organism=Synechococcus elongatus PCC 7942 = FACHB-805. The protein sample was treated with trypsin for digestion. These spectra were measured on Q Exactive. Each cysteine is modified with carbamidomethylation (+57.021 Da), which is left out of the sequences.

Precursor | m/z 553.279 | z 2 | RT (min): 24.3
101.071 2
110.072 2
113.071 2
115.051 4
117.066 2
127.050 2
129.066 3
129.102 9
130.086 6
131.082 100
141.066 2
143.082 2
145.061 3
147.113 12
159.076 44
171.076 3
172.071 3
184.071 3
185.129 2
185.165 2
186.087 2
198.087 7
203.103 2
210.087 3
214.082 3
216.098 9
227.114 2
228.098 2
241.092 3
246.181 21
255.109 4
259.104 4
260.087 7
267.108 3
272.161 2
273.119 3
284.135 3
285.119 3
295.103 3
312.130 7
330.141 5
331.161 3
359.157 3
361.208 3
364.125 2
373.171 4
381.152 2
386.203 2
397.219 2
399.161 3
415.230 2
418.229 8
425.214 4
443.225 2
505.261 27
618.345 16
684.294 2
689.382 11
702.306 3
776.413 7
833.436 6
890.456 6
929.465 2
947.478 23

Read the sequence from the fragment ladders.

The precursor sits at m/z 553.279 with charge 2+, so the neutral mass is 1104.543 Da.

y series | from C-terminus | start H2O + H+ (19.018):
y1 147.113: +128.095 = K
y2 246.181: +99.068 = V
y3 361.208: +115.027 = D
y4 418.229: +57.021 = G
y5 505.261: +87.032 = S
y6 618.345: +113.084 = L/I
y7 689.382: +71.037 = A
y8 776.413: +87.031 = S
y9 833.436: +57.023 = G
y10 890.456: +57.020 = G
y11 947.478: +57.022 = G
Subtracting the last y ion from MH+: 158.07 = possibly A + S, or G + T (order not shown)

Take a proton (1.007) as the start and read the b series from the N-terminus:
b2 159.076: +158.069 = possibly A + S, or G + T (order not shown)
b3 216.098: +57.022 = G
b4 273.119: +57.021 = G
b5 330.141: +57.022 = G

Sequence with mass gaps: [158.069 Da]GGGSALSGDVK. L = Leu or Ile.

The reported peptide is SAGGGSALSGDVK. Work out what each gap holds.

- SA: calculated 158.069, observed 158.069
Peptide mass: 1104.541 Da (calculated).

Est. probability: 99%
Identified fragments: int(AG-28) = 101.071, int(GG) = 115.051, int(GS-28) = 117.066, int(GS-18) = 127.050, int(AG) = 129.066, y1-18 = 129.102, y1-17 = 130.086, a2 = 131.082, b2-18 = 141.066, int(GS) = 145.061, y1 = 147.113, b2 = 159.076, int(GGG) = 172.071, int(AL) = 185.129, int(AGG) = 186.087, b3-18 = 198.087, b3 = 216.098, y2 = 246.181, b4-18 = 255.109, int(GGGS) = 259.104, int(SGD) = 260.087, int(SAL) = 272.161, b4 = 273.119, b5-18 = 312.130, b5 = 330.141, int(SGDV) = 359.157, y3 = 361.208, int(LSGD) = 373.171, b6-18 = 399.161, y4 = 418.229, y5 = 505.261, y6 = 618.345, y7 = 689.382, y8 = 776.413, y9 = 833.436, y10 = 890.456, y11-18 = 929.465, y11 = 947.478